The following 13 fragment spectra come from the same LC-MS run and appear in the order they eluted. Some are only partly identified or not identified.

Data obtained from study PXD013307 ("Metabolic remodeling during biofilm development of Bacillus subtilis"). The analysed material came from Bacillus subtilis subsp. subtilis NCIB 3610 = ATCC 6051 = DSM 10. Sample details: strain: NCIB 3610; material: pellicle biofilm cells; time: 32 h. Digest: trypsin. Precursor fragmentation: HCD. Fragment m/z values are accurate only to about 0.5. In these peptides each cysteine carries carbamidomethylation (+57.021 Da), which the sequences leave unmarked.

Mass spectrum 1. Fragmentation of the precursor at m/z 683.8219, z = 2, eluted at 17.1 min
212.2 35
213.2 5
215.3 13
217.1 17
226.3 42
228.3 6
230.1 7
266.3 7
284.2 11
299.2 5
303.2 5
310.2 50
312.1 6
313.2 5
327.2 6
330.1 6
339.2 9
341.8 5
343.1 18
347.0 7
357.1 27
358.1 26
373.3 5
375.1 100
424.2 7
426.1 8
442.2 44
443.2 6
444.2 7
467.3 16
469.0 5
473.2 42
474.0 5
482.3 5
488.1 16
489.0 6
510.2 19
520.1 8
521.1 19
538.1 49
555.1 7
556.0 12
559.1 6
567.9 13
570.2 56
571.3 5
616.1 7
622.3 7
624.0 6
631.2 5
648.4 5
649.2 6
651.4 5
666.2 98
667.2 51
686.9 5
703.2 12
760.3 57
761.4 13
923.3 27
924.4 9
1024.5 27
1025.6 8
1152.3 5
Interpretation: DVQTYGSQGQQR
Confidence in the match: strong
Could also be: none
Molecular formula: C55H87N19O22 | Calculated mass: 1365.6273 Da
Labelled peaks:
b2	215.3
y2	303.2
b3	343.1
b4-H2O	426.1
b4	444.2
y4	488.1
y4 M+1	489.0
y10-H2O^2+	567.9
y5	616.1
y6	703.2
y7	760.3
y7 M+1	761.4
y8	923.3
y8 M+1	924.4
y9	1024.5
y9 M+1	1025.6

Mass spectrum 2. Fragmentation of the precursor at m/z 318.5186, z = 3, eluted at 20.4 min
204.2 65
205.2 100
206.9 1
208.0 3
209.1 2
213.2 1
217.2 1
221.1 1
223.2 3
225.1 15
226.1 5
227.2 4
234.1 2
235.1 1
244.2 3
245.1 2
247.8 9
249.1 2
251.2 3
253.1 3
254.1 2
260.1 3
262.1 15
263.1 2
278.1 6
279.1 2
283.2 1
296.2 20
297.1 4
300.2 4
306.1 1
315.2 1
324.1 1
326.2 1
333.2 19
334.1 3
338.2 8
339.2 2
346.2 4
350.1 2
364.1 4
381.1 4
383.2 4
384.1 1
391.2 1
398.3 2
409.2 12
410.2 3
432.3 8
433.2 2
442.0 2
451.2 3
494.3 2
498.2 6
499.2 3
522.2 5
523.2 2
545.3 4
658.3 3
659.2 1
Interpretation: ASHILVADK
Confidence in the match: very strong
Could also be: none
Molecular formula: C42H72N12O13 | Calculated mass: 952.5342 Da
Labelled peaks:
b4^2+	205.2
y2-H2O	244.2
y2	262.1
b3-H2O	278.1
b3	296.2
y3	333.2
y7^2+	398.3
b4	409.2
b4 M+1	410.2
y4	432.3
y4 M+1	433.2
b5	522.2
b5 M+1	523.2
y5	545.3

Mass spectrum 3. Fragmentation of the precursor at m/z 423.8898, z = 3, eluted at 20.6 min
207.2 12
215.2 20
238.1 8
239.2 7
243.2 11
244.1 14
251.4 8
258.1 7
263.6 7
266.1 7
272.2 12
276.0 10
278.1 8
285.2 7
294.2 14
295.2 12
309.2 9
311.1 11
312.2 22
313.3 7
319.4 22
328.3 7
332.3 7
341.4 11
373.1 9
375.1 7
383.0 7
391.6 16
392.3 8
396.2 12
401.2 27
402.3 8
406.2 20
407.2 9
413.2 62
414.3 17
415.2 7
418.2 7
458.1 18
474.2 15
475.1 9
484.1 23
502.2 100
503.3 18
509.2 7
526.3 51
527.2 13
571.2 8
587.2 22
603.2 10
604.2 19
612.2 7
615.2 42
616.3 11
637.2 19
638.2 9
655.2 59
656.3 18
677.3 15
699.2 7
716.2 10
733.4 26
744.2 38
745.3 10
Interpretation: RDETIELTHR
Confidence in the match: very strong
Could also be: none
Molecular formula: C52H88N18O19 | Calculated mass: 1268.6473 Da
Labelled peaks:
a2	244.1
y4^2+	263.6
b2	272.2
y2-H2O	294.2
y2	312.2
y5^2+	328.3
a3 or b6^2+	373.1
y3-NH3	396.2
b3	401.2
b3 M+1	402.3
y3	413.2
y3 M+1	414.3
b4-H2O	484.1
b4	502.2
b4 M+1	503.3
y4	526.3
y4 M+1	527.2
b5	615.2
b5 M+1	616.3
y5	655.2
y5 M+1	656.3
b6	744.2
b6 M+1	745.3

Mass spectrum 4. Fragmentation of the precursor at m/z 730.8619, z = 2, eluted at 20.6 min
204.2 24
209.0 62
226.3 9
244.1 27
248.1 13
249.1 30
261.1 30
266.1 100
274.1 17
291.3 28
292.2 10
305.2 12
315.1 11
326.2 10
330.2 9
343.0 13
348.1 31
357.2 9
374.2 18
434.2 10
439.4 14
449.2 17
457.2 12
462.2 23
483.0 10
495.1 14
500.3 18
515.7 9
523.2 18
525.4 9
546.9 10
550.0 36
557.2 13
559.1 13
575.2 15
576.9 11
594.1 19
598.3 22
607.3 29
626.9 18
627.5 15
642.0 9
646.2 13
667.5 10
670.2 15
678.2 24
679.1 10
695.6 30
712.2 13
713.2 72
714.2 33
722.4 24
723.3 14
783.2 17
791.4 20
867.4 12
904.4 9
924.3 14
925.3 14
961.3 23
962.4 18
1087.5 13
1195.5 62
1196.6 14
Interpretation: HQSAVSQEGYLNK
Confidence in the match: very strong
Could also be: none
Molecular formula: C62H97N19O22 | Calculated mass: 1459.7056 Da
Labelled peaks:
y2-NH3	244.1
b2-H2O	248.1
b2-NH3	249.1
y2	261.1
b2	266.1
y3-NH3	357.2
y3	374.2
b5	523.2
y11^2+	598.3
b8	867.4
b9	924.3
b10	1087.5
y11	1195.5
y11 M+1	1196.6

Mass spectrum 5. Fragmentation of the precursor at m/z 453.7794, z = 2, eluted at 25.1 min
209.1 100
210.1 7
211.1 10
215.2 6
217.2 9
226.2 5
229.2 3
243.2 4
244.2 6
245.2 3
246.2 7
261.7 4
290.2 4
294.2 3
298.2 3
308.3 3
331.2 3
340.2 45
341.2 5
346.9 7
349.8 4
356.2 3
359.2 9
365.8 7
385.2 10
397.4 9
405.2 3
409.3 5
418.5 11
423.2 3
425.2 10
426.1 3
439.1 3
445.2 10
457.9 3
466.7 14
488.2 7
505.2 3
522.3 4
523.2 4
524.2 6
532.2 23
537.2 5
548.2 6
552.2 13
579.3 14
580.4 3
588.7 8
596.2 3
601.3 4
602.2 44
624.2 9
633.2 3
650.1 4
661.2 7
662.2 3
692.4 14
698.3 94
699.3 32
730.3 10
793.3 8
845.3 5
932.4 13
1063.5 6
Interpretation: ITIGHPIR
Confidence in the match: strong
Could also be: none
Molecular formula: C41H71N13O10 | Calculated mass: 905.5447 Da
Labelled peaks:
b2	215.2
y5^2+	290.2
y3 or b4	385.2
y7^2+	397.4
y5	579.3
y5 M+1	580.4
b6-H2O	601.3
y6	692.4
y7	793.3

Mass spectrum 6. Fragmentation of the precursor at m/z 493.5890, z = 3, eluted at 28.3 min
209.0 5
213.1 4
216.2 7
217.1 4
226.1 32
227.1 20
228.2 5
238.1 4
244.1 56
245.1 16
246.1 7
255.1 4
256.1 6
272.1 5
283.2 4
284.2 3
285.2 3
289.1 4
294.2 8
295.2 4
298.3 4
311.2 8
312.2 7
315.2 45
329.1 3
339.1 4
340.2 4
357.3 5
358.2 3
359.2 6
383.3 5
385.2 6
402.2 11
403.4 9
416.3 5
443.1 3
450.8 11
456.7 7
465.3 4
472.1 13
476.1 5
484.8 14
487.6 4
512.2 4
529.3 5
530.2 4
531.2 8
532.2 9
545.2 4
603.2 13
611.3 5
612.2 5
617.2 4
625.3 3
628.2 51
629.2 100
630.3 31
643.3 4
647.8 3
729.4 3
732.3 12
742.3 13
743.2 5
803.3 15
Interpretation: ALTHLCSALEHAR
Confidence in the match: strong
Could also be: none
Molecular formula: C62H103N21O19S | Calculated mass: 1477.7460 Da
Labelled peaks:
y8^3+	315.2
y8^2+	472.1
y4	512.2
y5	625.3

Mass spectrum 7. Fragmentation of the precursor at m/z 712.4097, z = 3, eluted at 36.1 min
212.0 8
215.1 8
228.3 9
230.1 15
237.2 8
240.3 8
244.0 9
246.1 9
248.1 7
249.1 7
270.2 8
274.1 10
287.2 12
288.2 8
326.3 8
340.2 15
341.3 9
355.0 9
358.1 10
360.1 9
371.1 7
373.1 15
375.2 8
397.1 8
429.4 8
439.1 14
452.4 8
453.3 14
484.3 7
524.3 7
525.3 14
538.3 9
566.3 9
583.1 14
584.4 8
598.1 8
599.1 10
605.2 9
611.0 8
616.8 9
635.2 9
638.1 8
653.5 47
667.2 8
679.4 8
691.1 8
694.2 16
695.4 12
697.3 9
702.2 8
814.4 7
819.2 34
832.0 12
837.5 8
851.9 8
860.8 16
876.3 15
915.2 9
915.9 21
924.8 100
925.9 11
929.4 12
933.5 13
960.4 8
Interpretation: GIVTKVEDKHVDVEIINVK
Confidence in the match: weak
Could also be: GIVTKVEDKHVDVEILNVK (weak)
Labelled peaks, taking the likeliest candidate:
y4^2+	237.2
y2	246.1
b3	270.2
y3	360.1
b4	371.1
y7	814.4
y14^2+	819.2
b15^2+	832.0
y16-H2O^2+	924.8
y8	929.4
y16^2+	933.5

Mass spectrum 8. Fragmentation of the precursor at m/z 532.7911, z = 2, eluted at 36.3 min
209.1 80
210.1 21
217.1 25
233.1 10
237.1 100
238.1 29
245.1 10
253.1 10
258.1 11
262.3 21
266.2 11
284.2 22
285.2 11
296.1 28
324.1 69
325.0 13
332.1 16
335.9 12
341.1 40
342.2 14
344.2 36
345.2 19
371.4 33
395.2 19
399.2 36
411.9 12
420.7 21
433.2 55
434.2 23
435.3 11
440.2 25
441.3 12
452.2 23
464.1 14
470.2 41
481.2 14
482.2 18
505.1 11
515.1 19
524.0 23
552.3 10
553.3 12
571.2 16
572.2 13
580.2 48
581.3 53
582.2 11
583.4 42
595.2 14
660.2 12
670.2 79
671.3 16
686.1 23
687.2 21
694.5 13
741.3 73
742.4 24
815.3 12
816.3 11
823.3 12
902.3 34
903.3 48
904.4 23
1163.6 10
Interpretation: (-17.03)-QLVASLAHDK
Confidence in the match: very strong
Could also be: none
Molecular formula: C47H77N13O15 | Calculated mass: 1063.5662 Da
Labelled peaks:
y2-NH3	245.1
y2	262.3
a3	296.1
b3	324.1
y6^2+	335.9
y7^2+	371.4
b4	395.2
y3	399.2
y8^2+	420.7
y4-H2O	452.2
b5-H2O	464.1
y4	470.2
b5	482.2
p-H2O^2+	524.0
y5	583.4
b6	595.2
y6	670.2
y6 M+1	671.3
y7	741.3
y7 M+1	742.4

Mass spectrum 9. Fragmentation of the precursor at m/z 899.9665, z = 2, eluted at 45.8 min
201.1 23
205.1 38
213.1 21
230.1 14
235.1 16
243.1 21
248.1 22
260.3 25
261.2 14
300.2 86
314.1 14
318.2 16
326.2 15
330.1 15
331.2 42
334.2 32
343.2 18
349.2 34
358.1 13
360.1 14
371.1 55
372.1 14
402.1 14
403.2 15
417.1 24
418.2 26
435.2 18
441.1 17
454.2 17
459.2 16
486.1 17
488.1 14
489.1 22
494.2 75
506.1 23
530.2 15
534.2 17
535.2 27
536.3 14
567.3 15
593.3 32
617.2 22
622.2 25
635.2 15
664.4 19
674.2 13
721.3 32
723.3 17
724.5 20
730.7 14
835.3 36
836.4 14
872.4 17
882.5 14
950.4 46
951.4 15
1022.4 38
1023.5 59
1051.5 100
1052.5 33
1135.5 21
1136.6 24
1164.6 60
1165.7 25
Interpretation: GLEAYTLTDNGAVYAIK
Confidence in the match: very strong
Could also be: none
Molecular formula: C81H127N19O27 | Calculated mass: 1797.9149 Da
Labelled peaks:
y2-NH3	243.1
y2	260.3
b3	300.2
y3-NH3	314.1
y3	331.2
a4	343.2
b4	371.1
b4 M+1	372.1
y8^2+	418.2
y4	494.2
a5	506.1
b5	534.2
y5	593.3
b6-H2O	617.2
b6	635.2
y6	664.4
y7	721.3
y8	835.3
y8 M+1	836.4
y9	950.4
y9 M+1	951.4
y10	1051.5
y10 M+1	1052.5
b11	1135.5
y11	1164.6
y11 M+1	1165.7

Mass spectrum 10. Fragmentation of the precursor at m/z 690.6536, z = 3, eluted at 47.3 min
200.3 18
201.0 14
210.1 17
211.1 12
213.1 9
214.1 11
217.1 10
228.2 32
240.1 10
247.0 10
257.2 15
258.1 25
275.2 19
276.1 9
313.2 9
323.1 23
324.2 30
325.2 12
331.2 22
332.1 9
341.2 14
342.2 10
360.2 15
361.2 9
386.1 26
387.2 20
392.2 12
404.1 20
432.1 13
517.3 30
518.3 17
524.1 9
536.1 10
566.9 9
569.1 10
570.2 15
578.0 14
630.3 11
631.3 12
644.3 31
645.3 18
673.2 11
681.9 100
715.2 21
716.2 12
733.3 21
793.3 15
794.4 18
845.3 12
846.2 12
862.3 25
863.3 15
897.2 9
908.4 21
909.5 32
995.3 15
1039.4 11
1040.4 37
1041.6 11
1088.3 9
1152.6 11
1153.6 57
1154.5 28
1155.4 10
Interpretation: QSEDCLYVNVFAPDTPSK
Confidence in the match: strong
Could also be: none
Molecular formula: C90H136N22O32S | Calculated mass: 2068.9412 Da
Labelled peaks:
y2-NH3 or y4^2+	217.1
y3	331.2
y4 or a4	432.1
y6	644.3
b6-H2O or y7	715.2
b6	733.3
y8	862.3
b8	995.3

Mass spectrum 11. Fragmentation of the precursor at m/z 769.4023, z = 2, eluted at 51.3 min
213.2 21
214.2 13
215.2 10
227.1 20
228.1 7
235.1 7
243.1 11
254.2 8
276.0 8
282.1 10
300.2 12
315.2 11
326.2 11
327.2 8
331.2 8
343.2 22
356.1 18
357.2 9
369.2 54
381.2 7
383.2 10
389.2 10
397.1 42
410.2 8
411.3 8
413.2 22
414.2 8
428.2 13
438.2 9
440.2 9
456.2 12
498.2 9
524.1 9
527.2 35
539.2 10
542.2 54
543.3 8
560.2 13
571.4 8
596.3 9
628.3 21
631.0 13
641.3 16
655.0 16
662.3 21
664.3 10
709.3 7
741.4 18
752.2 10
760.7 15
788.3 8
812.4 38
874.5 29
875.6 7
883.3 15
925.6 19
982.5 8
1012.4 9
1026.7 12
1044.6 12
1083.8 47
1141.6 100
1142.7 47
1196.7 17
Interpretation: MGAHPGLPDLLGFGR
Confidence in the match: strong
Could also be: none
Molecular formula: C69H108N20O18S | Calculated mass: 1536.7871 Da
Labelled peaks:
a4	369.2
b8^2+	381.2
y7^2+	389.2
b4	397.1
y6	662.3
b7	664.3
p-H2O^2+	760.7
y8	874.5
y8 M+1	875.6
y10	1044.6
y11	1141.6
y11 M+1	1142.7

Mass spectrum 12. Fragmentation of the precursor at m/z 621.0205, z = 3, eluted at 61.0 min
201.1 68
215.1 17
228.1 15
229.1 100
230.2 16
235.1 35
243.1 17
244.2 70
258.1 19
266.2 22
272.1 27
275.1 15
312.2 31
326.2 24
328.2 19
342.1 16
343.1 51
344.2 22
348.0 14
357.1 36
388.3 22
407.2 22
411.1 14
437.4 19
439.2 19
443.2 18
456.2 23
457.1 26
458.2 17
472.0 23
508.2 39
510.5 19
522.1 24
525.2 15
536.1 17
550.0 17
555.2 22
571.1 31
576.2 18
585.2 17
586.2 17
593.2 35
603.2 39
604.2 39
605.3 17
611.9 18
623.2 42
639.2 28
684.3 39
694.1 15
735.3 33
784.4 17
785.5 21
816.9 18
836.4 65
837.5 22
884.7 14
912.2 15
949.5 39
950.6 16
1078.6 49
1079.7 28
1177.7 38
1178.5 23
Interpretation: LDLDQVVELTLPHLQK
Confidence in the match: very strong
Could also be: none
Molecular formula: C84H141N21O26 | Calculated mass: 1860.0357 Da
Labelled peaks:
a2	201.1
b2	229.1
y2-NH3	258.1
y2	275.1
b3	342.1
y3	388.3
b4-H2O	439.2
b4	457.1
y4	525.2
b5	585.2
b6	684.3
y6	735.3
y14^2+	816.9
y7	836.4
y7 M+1	837.5
y8	949.5
y8 M+1	950.6
y9	1078.6
y9 M+1	1079.7
y10	1177.7
y10 M+1	1178.5

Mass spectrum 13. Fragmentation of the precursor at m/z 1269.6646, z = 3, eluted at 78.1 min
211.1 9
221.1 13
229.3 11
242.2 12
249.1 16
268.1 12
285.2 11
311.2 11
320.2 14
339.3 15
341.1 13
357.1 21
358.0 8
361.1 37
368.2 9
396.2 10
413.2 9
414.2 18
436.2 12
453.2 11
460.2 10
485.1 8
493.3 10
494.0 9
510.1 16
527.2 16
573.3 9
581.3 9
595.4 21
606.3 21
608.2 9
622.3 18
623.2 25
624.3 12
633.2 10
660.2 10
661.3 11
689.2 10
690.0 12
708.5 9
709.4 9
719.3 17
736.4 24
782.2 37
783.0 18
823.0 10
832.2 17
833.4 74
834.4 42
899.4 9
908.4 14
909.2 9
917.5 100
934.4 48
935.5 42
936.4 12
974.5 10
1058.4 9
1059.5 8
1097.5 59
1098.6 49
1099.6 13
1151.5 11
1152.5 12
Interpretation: TFAPNESFEQLLQGVEAIPIGANGLLYTPYLVGER
Confidence in the match: strong
Could also be: none
Molecular formula: C175H268N42O53 | Calculated mass: 3805.9567 Da
Labelled peaks:
a2	221.1
b2	249.1
b3	320.2
y3	361.1
y4	460.2
y5	573.3
b6	660.2
y6-NH3 or a7	719.3
y6	736.4
y7	833.4
y7 M+1	834.4
y8	934.4
y9	1097.5
y9 M+1	1098.6
b10 or y22^2+	1151.5